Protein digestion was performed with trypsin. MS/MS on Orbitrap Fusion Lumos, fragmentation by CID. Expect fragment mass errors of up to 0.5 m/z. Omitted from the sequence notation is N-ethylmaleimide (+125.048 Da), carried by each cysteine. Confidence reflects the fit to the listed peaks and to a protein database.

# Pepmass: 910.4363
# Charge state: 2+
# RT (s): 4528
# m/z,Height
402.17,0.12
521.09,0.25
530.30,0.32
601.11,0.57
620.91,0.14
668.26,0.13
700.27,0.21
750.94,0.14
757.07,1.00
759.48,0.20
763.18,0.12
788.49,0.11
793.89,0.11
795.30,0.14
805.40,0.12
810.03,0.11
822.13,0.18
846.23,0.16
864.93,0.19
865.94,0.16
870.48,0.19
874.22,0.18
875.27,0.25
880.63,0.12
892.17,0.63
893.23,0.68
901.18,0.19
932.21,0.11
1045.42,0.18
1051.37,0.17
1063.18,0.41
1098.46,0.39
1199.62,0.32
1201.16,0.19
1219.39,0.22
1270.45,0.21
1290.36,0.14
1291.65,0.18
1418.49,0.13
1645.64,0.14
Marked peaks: y3 at 402.17, y4 at 530.30, y5 at 601.11, b6 at 620.91, y6 at 700.27, y7 at 757.07, y8 at 870.48, parent-H2O 2+ at 901.18, b8-H2O at 932.21, b9-H2O at 1045.42, b9 at 1063.18, y9 at 1098.46, y10 at 1199.62, b11 at 1219.39, y11 at 1270.45, b12 at 1290.36, b13 at 1418.49, b15 at 1645.64
Rank 1: TGFDEATCIGVAQQVR (prob. 0.99)
Molecular formula: C77H122N22O27S | Calculated monoisotopic mass: 1818.8570 Da | Bond coverage: 10 of 15 | Stretches of unproven order: T1-E5, Q14-V15